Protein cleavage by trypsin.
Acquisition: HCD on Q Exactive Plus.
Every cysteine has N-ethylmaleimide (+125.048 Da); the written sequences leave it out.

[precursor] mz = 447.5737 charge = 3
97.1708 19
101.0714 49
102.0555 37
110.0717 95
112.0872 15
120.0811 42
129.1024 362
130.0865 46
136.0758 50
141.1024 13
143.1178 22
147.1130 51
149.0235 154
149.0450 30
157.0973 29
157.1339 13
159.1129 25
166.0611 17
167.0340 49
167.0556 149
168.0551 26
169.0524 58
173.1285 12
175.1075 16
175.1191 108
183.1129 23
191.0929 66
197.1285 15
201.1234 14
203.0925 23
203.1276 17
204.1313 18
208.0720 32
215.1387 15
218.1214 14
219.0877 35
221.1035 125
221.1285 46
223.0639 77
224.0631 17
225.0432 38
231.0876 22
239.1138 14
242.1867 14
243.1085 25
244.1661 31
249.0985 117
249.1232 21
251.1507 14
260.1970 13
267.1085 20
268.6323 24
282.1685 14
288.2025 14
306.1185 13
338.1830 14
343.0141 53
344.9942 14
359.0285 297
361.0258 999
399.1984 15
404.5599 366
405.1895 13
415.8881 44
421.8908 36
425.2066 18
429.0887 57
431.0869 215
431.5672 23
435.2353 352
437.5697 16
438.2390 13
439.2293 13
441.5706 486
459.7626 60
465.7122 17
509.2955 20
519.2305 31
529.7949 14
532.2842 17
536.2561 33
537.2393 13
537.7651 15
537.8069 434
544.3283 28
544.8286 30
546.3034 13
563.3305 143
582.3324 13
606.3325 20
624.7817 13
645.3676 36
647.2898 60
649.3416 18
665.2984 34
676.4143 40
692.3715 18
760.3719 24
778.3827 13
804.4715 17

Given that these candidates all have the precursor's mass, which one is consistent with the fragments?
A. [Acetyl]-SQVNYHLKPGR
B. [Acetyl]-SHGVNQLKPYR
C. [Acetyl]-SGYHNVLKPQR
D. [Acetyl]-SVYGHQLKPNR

[Acetyl]-SHGVNQLKPYR, choice B. b and y ions matched to peaks: 2 for A, 16 for B, 2 for C and 2 for D.

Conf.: highly likely
Explained peaks: 175.1191 [y1], 338.1830 [y2], 435.2353 [y3], 218.1214 [y3²⁺], 563.3305 [y4], 282.1685 [y4²⁺], 676.4143 [y5], 804.4715 [y6], 459.7626 [y7²⁺], 509.2955 [y8²⁺], 537.8069 [y9²⁺], 606.3325 [y10²⁺], 404.5599 [y10³⁺], 267.1085 [b2], 537.2393 [b5], 665.2984 [b6], 778.3827 [b7], 546.3034 [y4-NH3], 249.0985 [b2-H2O], 306.1185 [b3-H2O], 405.1895 [b4-H2O], 519.2305 [b5-H2O], 647.2898 [b6-H2O], 760.3719 [b7-H2O], 102.0555 [a1], 239.1138 [a2], 441.5706 [p-H2O³⁺], 399.1984 [int. GVNQ], 101.0714 [imm. Q], 110.0717 [imm. H], 112.0872 [imm. R-NH3], 136.0758 [imm. Y]